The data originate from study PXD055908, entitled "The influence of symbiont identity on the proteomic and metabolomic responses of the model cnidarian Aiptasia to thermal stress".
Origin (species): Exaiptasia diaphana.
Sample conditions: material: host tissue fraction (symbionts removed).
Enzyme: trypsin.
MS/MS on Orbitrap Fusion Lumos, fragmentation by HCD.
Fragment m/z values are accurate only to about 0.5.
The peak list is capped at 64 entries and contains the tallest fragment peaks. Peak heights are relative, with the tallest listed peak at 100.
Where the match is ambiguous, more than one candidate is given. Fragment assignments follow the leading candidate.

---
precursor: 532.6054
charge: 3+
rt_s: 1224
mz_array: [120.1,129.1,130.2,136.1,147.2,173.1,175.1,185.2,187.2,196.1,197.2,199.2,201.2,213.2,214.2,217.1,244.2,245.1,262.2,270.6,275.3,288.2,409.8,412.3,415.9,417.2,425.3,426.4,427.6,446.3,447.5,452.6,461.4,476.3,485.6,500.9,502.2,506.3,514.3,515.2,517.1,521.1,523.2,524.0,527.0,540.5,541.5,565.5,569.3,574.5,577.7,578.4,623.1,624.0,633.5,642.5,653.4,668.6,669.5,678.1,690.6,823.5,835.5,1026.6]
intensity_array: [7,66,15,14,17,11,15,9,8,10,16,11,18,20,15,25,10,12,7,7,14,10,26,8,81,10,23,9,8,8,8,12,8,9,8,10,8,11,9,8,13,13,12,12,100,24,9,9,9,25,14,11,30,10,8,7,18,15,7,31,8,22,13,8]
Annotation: y(1) +R at 175.1; y(2) +L at 288.2; y(3) +H at 425.3; y(4) +D at 540.5; y(4)^2 at 270.6; y(5) +I at 653.4; y(8) +DEE at 1026.6; y(10)^2 +EK at 642.5; y(11)^2 +A at 678.1; y(11)^3 at 452.6; y(10)-18^2 at 633.5; prec-18^3 at 527.0; y(3)+i at 426.4; y(4)+i at 541.5
Plausible peptides:
1) QIAEKDEEIDHLR - 0.99
PTMs: none
Molecular formula: C67H110N20O25
Calculated monoisotopic mass: 1594.7951 Da
Precursor error: -0.5 ppm
Matched intensity: 27%
Backbone bonds with an ion: 8 of 12
Measured neutral mass: 1594.794 Da